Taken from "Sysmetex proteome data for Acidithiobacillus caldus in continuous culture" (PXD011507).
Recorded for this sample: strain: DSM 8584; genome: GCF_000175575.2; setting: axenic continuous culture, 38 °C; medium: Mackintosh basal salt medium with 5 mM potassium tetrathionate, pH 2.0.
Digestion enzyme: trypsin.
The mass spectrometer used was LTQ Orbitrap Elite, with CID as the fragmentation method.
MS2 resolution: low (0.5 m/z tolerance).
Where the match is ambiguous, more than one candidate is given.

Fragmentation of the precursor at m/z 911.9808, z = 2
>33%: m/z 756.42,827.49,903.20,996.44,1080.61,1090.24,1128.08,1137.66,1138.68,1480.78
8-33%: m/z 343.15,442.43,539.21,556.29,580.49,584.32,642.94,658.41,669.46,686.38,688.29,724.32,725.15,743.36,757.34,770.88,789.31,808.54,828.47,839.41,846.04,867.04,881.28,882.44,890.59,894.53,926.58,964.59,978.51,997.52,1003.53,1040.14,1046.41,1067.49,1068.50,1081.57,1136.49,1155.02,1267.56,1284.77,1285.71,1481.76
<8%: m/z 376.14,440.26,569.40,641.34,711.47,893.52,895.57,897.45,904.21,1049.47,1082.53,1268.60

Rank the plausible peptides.
- VFEYFGPGVASLNVPAR, probability 0.99

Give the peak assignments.
* 343.15 = y3
* 376.14 = b3
* 539.21 = b4
* 556.29 = y5
* 569.40 = y12++
* 642.94 = y13++
* 658.41 = a5
* 669.46 = y6
* 686.38 = b5
* 724.32 = y14++
* 743.36 = b6
* 756.42 = y7
* 757.34 = y7 M+1
* 827.49 = y8
* 828.47 = y8 M+1
* 897.45 = b8
* 903.20 = prec-H2O++
* 926.58 = y9
* 978.51 = b9-H2O
* 996.44 = b9
* 997.52 = b9 M+1
* 1049.47 = b10-H2O
* 1067.49 = b10
* 1068.50 = b10 M+1
* 1080.61 = y11
* 1081.57 = y11 M+1
* 1136.49 = b11-H2O
* 1137.66 = y12
* 1138.68 = y12 M+1
* 1267.56 = b12
* 1268.60 = b12 M+1
* 1284.77 = y13
* 1285.71 = y13 M+1
* 1480.78 = b14
* 1481.76 = b14 M+1

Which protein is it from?
Aconitate hydratase A (BAE27_13930, A0A1E7YSY6), residues 191 to 207.

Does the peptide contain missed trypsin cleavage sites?
Missed sites: 0.

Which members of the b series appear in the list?
b3, b4, b5, b6, b8, b9, b10, b12 and b14.

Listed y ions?
y3, y5, y6, y7, y8, y9, y11, y12, y13 and y14.